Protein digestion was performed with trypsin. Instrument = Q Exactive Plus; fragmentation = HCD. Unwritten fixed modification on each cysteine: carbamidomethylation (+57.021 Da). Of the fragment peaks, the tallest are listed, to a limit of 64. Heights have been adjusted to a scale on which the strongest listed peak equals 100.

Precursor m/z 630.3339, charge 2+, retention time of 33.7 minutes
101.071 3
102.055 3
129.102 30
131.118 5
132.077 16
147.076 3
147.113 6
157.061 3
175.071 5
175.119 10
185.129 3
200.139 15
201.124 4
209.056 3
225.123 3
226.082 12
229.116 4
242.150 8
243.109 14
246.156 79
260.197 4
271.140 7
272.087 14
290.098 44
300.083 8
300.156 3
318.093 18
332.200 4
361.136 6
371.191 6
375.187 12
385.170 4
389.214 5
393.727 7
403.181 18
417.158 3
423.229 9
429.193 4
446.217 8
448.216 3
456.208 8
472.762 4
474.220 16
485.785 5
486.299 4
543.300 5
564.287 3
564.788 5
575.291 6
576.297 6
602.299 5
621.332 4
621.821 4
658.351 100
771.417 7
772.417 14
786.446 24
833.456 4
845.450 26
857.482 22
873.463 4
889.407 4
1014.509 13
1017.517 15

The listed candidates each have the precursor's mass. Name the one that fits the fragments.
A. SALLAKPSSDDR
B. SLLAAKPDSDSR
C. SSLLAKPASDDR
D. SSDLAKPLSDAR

Pick D, SSDLAKPLSDAR. Counting the matched b and y ions gives 1 for A, 2 for B, 3 for C and 14 for D.

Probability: 99%
Assignments:
mz,ion
147.076,a2+
157.061,b2-H2O+
175.071,b2+
175.119,y1+
185.129,int. LA
200.139,int. AK
201.124,int. LS
229.116,int. DL
246.156,y2+
272.087,b3-H2O+
290.098,b3+
300.156,int. DLA
375.187,a4+
385.170,b4-H2O+
393.727,y7++
403.181,b4+
448.216,y4+
456.208,b5-H2O+
474.220,b5+
485.785,y9++
543.300,y10++
621.332,precursor-H2O++
621.821,precursor-NH3++
658.351,y6+
786.446,y7+
857.482,y8+
1014.509,b10+